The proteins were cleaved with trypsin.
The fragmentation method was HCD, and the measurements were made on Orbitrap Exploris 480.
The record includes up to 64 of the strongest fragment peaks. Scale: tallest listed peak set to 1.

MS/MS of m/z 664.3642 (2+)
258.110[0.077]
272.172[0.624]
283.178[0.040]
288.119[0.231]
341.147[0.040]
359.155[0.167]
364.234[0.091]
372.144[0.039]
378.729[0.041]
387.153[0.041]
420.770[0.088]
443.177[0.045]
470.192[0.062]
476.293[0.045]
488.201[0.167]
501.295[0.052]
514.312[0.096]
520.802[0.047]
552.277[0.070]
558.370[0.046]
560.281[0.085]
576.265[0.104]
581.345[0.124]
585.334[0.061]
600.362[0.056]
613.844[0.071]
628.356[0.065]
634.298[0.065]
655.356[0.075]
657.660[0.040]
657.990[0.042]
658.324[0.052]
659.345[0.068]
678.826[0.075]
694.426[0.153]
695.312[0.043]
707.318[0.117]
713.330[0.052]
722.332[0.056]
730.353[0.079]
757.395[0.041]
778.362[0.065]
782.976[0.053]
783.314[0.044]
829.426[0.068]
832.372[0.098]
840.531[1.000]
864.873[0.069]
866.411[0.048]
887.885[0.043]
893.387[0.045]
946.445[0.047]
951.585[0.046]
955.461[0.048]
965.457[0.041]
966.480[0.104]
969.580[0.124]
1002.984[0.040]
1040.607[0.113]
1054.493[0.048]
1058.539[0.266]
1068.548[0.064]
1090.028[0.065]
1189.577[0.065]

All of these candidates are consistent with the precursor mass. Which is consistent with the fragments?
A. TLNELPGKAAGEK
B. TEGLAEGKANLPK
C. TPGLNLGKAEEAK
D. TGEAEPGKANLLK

D, sequence TGEAEPGKANLLK. b and y ions matched to peaks: 1 for A, 4 for B, 1 for C and 13 for D.

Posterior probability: 99%
Annotated peaks: {"y5": 558.370, "y8": 840.531, "y8++": 420.770, "y9": 969.580, "y10": 1040.607, "y10++": 520.802, "y11++": 585.334, "y12++": 613.844, "b3": 288.119, "b4": 359.155, "b5": 488.201, "b10": 955.461, "b11": 1068.548, "y9-H2O++": 476.293, "b4-H2O": 341.147, "b5-H2O": 470.192, "prec-H2O++": 655.356, "GEA internal": 258.110, "PGK internal": 283.178, "GEAE internal": 387.153, "PGKANL internal": 581.345}